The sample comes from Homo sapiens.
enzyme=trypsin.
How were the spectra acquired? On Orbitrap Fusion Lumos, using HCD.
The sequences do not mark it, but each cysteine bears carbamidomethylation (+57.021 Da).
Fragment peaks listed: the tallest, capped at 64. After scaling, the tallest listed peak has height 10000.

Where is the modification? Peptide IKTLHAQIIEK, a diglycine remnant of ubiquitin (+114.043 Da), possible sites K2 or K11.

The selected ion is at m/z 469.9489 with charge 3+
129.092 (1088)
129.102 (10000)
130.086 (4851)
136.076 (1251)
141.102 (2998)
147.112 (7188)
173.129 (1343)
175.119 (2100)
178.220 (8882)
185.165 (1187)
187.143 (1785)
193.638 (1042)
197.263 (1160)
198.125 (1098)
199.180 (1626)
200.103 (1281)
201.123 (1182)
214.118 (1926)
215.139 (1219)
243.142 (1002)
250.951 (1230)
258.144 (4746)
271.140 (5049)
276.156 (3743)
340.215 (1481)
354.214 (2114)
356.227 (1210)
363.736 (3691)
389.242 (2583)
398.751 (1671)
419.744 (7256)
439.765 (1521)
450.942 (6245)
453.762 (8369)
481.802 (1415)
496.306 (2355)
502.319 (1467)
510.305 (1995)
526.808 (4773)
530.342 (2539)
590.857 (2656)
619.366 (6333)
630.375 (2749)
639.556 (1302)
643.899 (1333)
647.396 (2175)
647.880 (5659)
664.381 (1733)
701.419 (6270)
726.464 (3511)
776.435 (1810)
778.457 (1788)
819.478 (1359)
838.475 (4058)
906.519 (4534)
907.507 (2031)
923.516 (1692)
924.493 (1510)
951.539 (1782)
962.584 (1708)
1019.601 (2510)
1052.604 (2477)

With the modification on K2 there is a fit to y1 at 147.112, y7++ at 419.744 and b7++ at 453.762; with it on K11 there is not. With the modification at K2, the peptide reads IK[GG]TLHAQIIEK.

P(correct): 99%
Fragment matches: 129.102 = y1-H2O, 130.086 = y1-NH3, 147.112 = y1, 187.143 = int TL-CO, 200.103 = int AQ, 215.139 = int TL, 258.144 = y2-H2O, 276.156 = y2, 354.214 = b5++, 356.227 = b2, 389.242 = y3, 419.744 = y7++, 453.762 = b7++, 502.319 = y4, 510.305 = b8++, 526.808 = y9++, 630.375 = y5, 647.880 = y10++, 701.419 = y6, 778.457 = b6, 838.475 = y7, 906.519 = b7, 1019.601 = b8, 1052.604 = y9